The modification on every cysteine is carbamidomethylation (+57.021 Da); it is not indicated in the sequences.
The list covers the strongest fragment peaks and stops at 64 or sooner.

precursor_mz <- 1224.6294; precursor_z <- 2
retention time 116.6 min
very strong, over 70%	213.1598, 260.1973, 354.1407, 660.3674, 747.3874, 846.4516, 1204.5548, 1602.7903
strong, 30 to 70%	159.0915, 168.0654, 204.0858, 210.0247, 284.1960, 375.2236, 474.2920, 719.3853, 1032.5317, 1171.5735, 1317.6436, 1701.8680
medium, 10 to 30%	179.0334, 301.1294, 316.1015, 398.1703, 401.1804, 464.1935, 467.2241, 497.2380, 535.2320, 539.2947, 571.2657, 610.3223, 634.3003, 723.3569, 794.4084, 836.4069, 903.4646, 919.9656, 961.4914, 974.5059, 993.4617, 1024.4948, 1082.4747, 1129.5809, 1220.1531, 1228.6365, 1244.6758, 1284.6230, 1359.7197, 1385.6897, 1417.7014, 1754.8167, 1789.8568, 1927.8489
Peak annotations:
260.20,y2 +IK
375.22,y3 +D
474.29,y4 +V
660.37,y5 +W
961.49,y8 +DSV
1032.53,y9 +A
1244.68,y11 +LV
1359.72,y12 +D
1701.87,y16
919.97,y17²⁺ +H
213.16,b2 +IV
284.20,b3 +A
610.32,b5 +YY
747.39,b6 +H
846.45,b7 +V
903.46,b8 +G
974.51,b9 +A
1204.55,b11 +DD
1317.64,b12 +L
1602.79,b15 +VAD
836.41,b16-H2O²⁺
719.39,a6
301.13,int(YH)
398.17,int(AYY)
401.18,int(WVD)
464.19,int(YYH)
497.24,int(VAYY)
535.23,int(AYYH)
159.09,W immonium
Candidates, best first:
1. IVAYYHVGADDLVADSVWVDIK: 99%
Modifications: none; Formula: C114H170N26O34; Calculated mass: 2447.2373 Da; Precursor error: +2.8 ppm; Matched intensity: 67%; Bond coverage: 17 of 21; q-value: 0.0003; Observed mass: 2447.244 Da

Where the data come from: The sample originates from Salmo salar. Conditions of this sample: material: blood plasma. Digestion of the proteins employed trypsin. The mass spectrometer was Q Exactive.